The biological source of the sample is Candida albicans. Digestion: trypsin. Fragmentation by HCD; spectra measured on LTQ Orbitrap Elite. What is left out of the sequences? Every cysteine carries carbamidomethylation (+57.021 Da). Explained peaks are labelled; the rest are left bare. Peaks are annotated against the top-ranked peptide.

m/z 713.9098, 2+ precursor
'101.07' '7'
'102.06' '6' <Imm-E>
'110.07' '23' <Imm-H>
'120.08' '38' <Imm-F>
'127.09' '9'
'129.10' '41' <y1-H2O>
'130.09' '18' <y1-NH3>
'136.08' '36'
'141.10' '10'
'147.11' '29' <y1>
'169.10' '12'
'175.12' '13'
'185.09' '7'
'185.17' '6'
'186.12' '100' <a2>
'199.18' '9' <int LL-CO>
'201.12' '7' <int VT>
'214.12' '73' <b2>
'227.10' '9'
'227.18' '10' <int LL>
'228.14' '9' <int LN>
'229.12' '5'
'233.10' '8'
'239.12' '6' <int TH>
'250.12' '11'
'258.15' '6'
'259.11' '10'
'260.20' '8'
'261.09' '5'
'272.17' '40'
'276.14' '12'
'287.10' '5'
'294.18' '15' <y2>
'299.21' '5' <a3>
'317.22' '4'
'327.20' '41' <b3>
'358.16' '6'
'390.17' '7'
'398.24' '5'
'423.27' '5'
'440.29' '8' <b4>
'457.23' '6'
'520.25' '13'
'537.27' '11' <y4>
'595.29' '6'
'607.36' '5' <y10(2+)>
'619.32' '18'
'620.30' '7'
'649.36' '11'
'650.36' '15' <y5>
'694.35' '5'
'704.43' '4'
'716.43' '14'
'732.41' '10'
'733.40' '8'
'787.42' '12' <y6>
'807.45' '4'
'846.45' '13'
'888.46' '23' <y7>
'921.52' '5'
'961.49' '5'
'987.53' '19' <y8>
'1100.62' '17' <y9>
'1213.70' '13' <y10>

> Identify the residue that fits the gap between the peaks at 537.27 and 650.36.
The observed gap, 113.09, agrees with the residue mass of leucine or isoleucine (L/I), 113.08.

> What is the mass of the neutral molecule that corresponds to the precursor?
From (m/z − 1.00728) × 2 we get 1425.805 Da.

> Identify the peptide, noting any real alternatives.
#1 NVLLVTHLNEFK - high, 99%

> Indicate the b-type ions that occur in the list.
b2, b3 and b4.